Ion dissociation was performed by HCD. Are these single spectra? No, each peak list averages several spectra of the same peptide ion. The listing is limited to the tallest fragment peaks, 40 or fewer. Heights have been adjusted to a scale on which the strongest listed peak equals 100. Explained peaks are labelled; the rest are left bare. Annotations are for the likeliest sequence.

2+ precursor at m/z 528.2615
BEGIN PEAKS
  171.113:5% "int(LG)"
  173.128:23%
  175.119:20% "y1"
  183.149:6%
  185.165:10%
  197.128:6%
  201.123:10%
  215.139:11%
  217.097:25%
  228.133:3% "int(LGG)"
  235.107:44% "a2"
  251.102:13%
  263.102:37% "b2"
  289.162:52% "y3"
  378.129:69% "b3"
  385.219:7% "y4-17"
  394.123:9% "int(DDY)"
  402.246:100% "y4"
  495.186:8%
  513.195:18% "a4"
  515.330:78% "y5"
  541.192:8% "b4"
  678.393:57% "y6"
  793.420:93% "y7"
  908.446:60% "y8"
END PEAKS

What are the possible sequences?
FDDYILGGR
Match probability: 0.99

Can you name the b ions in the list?
b2, b3 and b4.